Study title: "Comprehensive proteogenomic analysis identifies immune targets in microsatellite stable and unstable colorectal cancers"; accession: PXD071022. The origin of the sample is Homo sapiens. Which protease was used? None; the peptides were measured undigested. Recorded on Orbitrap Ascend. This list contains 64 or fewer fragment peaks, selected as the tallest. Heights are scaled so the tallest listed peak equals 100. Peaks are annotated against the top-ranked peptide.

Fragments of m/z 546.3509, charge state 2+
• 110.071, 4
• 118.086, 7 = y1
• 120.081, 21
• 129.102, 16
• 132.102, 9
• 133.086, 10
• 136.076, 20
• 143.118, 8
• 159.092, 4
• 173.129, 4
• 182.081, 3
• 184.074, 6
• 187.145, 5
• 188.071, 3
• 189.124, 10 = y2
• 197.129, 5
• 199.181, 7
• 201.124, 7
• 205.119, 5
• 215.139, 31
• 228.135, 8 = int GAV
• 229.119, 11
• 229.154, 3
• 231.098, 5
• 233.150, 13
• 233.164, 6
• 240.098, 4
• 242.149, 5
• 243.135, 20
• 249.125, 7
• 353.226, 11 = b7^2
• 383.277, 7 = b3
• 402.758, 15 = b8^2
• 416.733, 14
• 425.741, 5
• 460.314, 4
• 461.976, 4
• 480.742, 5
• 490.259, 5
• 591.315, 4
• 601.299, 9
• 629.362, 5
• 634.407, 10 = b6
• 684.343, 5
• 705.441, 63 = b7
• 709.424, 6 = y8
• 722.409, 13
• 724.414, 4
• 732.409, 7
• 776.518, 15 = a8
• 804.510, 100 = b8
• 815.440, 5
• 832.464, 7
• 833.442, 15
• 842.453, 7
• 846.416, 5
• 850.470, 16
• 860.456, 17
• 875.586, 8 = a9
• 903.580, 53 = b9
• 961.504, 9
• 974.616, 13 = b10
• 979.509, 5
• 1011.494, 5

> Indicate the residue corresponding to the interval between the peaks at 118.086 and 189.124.
Spacing 71.038 -> alanine (A), residue mass 71.037.

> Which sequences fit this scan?
RLLPPGAVVAV
Posterior probability: 99%
Other candidates: none close

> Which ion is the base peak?
What appears at m/z 804.510 is b8, namely the first 8 residues (RLLPPGAV), charge 1+.

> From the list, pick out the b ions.
b3, b6, b7, b8, b9 and b10.

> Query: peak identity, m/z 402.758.
What appears at m/z 402.758 is b8^2, namely the first 8 residues (RLLPPGAV), charge 2+.

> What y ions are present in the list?
y1, y2 and y8.